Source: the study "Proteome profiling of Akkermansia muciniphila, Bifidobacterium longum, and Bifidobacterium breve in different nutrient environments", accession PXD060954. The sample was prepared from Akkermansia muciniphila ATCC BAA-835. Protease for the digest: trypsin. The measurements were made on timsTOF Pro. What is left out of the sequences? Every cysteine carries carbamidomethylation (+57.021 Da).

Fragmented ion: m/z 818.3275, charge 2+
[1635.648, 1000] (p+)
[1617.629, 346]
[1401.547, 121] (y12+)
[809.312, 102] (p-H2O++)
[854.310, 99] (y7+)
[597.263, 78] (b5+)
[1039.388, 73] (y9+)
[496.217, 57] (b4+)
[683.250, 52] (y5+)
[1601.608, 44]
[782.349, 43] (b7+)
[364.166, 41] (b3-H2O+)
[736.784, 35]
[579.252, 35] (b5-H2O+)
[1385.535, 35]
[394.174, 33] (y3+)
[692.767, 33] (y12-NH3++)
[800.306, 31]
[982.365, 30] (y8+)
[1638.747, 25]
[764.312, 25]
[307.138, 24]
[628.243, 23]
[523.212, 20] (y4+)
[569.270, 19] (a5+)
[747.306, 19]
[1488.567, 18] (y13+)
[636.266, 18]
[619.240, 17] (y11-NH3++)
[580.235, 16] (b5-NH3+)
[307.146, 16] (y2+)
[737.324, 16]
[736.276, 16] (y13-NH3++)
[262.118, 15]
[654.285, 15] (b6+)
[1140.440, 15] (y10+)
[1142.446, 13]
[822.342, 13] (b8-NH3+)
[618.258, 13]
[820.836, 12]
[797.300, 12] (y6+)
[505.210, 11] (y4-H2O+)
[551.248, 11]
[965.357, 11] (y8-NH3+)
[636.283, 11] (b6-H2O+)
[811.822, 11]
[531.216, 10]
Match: FSFNTGQGNCESCK
Assignment confidence: 99%
Runners-up: none close
Modified residues: only the fixed ones | Formula: C66H98N20O25S2 | Theoretical neutral mass: 1634.6453 Da | Error: -3.0 ppm | Matched intensity: 73% | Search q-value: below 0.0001 | Protein's organism: Akkermansia muciniphila | Measured neutral mass: 1634.640 Da | Order not shown by the fragments: F3-N4, C13-K14